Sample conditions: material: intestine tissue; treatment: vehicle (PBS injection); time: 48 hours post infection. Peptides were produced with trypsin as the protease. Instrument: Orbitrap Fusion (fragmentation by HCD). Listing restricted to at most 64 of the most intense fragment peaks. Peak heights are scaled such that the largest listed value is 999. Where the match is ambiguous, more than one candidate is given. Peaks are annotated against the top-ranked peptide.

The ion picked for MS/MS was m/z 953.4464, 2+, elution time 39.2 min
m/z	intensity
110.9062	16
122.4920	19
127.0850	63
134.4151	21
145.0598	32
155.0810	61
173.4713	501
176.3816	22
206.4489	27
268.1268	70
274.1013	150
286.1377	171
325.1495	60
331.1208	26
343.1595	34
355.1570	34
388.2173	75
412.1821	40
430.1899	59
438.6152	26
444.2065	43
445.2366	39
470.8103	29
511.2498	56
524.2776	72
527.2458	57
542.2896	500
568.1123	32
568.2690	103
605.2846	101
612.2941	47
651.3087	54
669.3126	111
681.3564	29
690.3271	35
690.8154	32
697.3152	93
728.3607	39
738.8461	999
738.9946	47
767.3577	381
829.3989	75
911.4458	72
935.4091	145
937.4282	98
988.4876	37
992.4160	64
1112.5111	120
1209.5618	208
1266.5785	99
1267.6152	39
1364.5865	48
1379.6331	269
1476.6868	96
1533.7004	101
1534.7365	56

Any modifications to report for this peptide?
Yes. Modification entry: oxidation on P7.

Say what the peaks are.
m/z 388.2173: y_4
m/z 445.2366: y_5 +G
m/z 542.2896: y_6 +P
m/z 829.3989: y_9 +TGE
m/z 1112.5111: y_12 +PGE
m/z 1209.5618: y_13 +P
m/z 605.2846: y_13^2+
m/z 1266.5785: y_14 +G
m/z 1379.6331: y_15 +P[+15.9949]
m/z 690.3271: y_15^2+
m/z 1476.6868: y_16 +P
m/z 738.8461: y_16^2+
m/z 1533.7004: y_17 +G
m/z 767.3577: y_17^2+
m/z 145.0598: b_2 +SG
m/z 274.1013: b_3 +E
m/z 430.1899: b_5 +VG
m/z 527.2458: b_6 +P
m/z 697.3152: b_8 +P[+15.9949]G
m/z 1364.5865: b_15
m/z 524.2776: y_6-H2O
m/z 355.1570: b_4-H2O
m/z 412.1821: b_5-H2O
m/z 669.3126: a_8
m/z 127.0850: int(GP-CO)
m/z 155.0810: int(GP)
m/z 268.1268: int(GPP[+15.9949])
m/z 286.1377: int(GEV)
m/z 325.1495: int(GPP[+15.9949]G)
m/z 343.1595: int(GEVG)

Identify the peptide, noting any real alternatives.
SGEVGPP[+15.9949]GPPGETGEPGPSGK
Posterior probability: 90%
Other candidates: none found

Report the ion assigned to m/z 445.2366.
Assignment for m/z 445.2366: y_5, i.e. the last 5 residues (GPSGK), charge 1+.

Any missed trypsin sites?
No.